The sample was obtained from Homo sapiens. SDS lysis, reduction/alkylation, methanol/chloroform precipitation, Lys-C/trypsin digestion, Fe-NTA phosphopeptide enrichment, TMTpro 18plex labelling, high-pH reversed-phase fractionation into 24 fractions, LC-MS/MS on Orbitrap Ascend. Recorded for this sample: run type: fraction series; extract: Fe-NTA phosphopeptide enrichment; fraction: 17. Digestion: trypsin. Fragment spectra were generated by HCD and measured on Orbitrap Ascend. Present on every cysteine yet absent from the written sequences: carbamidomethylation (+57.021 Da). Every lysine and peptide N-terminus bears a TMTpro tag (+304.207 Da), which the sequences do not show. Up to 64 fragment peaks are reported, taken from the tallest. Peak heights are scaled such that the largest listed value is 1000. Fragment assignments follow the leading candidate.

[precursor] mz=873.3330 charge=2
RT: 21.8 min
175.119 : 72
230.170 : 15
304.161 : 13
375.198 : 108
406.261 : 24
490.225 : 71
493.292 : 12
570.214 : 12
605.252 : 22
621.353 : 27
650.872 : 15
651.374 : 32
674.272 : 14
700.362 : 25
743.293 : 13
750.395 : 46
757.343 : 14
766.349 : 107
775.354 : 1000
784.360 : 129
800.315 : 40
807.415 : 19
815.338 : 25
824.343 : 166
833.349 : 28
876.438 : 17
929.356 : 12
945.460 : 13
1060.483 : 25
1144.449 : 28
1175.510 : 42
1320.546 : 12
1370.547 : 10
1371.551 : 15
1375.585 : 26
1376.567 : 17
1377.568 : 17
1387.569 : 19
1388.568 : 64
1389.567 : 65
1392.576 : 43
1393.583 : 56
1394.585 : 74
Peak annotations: 175.119 y1 +R, 304.161 y2 +E, 375.198 y3 +A, 490.225 y4 +D, 605.252 y5 +D, 406.261 b1 +T, 493.292 b2 +S, 621.353 b3 +Q, 750.395 b4 +E, 807.415 b5 +G, 674.272 y6-H3PO4, 876.438 b6-H3PO4, 824.343 precursor-H3PO4²⁺
Match: TSQEGS[Phospho]S[Phospho]DDAER
P(correct): 99%
PTMs: phosphorylation on S6 and phosphorylation on S7; Calculated mass: 1744.6515 Da; Matched intensity: 23%; Cleavages seen: 10 of 11; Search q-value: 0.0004; Protein: Transcriptional regulator ATRX (ATRX, P46100); Protein positions: 870-881; Residues whose order the peaks leave open: none